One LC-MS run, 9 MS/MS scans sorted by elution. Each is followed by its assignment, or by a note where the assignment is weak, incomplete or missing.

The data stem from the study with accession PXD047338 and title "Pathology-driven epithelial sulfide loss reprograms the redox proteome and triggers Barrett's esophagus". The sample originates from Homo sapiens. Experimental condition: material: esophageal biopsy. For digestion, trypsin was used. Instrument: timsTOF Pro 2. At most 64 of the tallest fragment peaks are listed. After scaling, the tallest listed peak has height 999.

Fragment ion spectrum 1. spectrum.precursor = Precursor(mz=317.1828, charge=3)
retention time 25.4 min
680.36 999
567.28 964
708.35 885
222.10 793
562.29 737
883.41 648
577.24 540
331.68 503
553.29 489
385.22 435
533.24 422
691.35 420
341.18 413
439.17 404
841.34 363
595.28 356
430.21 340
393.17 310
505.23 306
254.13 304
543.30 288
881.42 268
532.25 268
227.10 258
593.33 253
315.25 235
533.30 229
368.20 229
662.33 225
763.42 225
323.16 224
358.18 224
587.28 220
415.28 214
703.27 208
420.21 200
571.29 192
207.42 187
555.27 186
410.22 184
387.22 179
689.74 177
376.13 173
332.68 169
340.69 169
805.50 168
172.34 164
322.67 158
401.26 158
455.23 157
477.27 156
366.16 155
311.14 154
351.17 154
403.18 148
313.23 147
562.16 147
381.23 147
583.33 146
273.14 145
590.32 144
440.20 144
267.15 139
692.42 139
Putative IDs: unassigned

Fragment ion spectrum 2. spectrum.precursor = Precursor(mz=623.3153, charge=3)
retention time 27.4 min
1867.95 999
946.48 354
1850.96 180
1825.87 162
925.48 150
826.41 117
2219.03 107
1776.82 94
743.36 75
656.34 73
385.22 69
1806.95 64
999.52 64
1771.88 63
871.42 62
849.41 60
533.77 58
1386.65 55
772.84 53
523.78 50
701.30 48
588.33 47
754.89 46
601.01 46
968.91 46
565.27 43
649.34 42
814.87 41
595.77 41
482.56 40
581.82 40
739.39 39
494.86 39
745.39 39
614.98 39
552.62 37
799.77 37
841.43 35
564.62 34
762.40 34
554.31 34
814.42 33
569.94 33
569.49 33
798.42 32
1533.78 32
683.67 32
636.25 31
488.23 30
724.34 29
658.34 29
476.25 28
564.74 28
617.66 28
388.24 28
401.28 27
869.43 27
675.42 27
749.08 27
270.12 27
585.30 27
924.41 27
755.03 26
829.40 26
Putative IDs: unassigned

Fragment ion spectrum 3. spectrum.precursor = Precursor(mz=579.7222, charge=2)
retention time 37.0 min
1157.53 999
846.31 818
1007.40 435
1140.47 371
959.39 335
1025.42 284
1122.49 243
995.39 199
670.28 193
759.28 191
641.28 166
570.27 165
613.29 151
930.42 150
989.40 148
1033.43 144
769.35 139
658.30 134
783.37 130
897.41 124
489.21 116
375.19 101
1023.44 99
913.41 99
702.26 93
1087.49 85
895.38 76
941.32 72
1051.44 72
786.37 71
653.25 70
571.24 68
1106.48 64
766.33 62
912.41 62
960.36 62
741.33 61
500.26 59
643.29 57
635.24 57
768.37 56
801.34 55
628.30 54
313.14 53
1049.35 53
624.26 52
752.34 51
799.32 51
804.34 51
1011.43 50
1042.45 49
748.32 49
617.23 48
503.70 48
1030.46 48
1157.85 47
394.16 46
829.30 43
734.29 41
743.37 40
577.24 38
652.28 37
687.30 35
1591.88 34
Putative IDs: unassigned

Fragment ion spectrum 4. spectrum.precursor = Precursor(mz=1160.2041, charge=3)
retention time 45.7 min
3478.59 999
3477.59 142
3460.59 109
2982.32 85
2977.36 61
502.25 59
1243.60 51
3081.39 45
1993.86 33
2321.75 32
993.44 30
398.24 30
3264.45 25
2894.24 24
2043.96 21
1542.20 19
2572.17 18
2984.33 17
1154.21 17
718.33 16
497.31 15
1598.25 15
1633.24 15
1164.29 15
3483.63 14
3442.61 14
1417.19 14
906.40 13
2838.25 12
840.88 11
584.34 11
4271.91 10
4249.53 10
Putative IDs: {"NVALVSGDTENAKGQGEQGSTGGTNISSTSEPKEE": "good, 90%"}
Calculated monoisotopic mass: 3477.5979 Da
Share of listed intensity explained: 74%
Protein: Extracellular matrix protein 1 (ECM1, Q16610)
Organism: Homo sapiens
Labelled peaks:
398.24	b4+
497.31	b5+
502.25	y4+
584.34	b6+
718.33	y6+
840.88	y17++
906.40	y8+
993.44	y9+
1154.21	precursor-H2O+++
1243.60	b26++
1633.24	y33++
2043.96	b21+
2838.25	y28+
2977.36	b31+
2982.32	y30+
3081.39	y31+
3478.59	precursor+

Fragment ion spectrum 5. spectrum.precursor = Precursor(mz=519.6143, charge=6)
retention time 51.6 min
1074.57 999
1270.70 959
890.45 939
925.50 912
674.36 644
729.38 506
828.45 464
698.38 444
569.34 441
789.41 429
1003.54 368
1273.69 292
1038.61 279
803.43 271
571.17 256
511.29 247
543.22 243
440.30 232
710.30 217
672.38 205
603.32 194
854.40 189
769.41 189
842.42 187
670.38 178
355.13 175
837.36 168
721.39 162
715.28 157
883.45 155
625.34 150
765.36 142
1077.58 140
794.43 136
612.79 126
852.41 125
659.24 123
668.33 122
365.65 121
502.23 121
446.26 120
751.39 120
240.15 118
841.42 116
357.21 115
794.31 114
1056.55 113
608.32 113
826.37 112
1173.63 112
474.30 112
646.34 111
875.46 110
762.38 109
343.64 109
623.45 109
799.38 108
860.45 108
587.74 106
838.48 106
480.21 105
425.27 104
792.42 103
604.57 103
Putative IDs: not identified

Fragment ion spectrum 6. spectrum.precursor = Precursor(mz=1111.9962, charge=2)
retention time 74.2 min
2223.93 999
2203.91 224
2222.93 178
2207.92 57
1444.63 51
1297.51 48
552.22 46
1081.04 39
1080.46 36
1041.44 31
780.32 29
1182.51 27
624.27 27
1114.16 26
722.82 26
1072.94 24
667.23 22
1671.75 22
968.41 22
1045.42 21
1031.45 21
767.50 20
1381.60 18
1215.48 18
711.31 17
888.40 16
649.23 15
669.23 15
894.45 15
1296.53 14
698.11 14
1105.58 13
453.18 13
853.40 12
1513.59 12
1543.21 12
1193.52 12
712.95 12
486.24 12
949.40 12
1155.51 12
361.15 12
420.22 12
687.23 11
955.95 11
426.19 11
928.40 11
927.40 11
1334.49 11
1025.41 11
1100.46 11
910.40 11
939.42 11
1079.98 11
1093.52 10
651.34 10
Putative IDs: unknown

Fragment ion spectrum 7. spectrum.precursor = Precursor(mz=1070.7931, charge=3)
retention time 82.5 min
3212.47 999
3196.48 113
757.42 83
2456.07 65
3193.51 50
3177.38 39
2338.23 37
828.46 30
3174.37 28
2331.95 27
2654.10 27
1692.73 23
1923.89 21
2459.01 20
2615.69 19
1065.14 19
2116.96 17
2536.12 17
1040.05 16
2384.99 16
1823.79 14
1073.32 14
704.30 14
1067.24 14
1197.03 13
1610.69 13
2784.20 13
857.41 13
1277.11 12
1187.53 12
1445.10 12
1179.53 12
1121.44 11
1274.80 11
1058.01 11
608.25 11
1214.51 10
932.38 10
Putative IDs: not identified

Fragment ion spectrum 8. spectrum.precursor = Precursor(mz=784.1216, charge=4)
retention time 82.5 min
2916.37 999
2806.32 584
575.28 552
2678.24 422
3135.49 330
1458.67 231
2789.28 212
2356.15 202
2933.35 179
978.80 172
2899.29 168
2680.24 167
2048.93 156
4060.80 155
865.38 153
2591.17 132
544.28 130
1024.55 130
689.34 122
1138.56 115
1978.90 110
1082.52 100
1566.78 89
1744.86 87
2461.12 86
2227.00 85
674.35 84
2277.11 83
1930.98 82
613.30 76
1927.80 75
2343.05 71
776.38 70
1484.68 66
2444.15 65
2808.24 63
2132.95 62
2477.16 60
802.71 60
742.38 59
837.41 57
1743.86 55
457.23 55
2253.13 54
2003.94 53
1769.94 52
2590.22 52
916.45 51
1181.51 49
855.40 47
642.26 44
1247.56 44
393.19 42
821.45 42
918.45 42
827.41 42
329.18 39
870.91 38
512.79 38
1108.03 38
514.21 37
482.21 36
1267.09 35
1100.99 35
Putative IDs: not identified
Several fragments fit a peptide of similar m/z: SLQQSWELLATHENHLNQDDTVPESSR/4 at m/z 784.37, with b3+ 329.18, b5+ 544.28, y5+ 575.28, y6+ 674.35, y11+ 1247.56, y23+ 2678.24

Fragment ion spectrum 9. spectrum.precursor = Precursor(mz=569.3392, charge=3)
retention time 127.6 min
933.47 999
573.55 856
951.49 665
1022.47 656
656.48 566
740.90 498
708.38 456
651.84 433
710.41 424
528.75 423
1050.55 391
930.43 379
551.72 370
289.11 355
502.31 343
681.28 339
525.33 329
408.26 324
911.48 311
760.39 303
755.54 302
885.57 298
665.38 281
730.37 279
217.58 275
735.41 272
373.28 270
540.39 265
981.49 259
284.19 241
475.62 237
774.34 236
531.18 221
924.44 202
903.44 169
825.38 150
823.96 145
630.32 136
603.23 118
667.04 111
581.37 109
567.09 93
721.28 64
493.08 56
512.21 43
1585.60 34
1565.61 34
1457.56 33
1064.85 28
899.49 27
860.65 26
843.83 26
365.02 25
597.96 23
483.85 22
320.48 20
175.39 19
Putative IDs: {"(ac)-DLRLTYFVIVAILK": "tentative, 40%", "(ac)-DLRLTYVFIVAILK": "speculative, 20%"}
Labelled peaks, taking the likeliest candidate:
373.28	y3+
656.48	y6+
755.54	y7+
885.57	y8-NH3+
933.47	b7-H2O+
951.49	b7+
1050.55	b8+